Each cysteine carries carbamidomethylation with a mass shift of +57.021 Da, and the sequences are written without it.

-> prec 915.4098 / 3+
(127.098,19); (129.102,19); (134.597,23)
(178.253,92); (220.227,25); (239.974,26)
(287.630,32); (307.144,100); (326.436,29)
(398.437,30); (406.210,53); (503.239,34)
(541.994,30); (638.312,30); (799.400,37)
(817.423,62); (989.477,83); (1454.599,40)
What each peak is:
y2 +CK	307.144
y3 +V	406.210
y8	817.423
y10 +GD	989.477
y14	1454.599
y1-H2O	129.102
y8-H2O	799.400
Sequence: IKDAM[+15.9949]ICAGASGVSSCMGDSGGPLVCK
Confidence: 55%
Could also be: another sequence or form, probability 45%
Measured neutral mass: 2743.208 Da

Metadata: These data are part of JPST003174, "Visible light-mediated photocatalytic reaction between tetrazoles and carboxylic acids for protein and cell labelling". The study develops a visible light-driven photocatalytic conversion of tetrazoles into nitrile imines that react with carboxylic acids in water, used to label carboxylic acid residues in proteins. Purified model proteins (bovine serum albumin, aldolase, chymotrypsinogen, glutathione S-transferase) and a control versus probe-treated sample were analysed by mass spectrometry to identify labelled sites. The proteins were cleaved with trypsin. Fragmentation mode: HCD.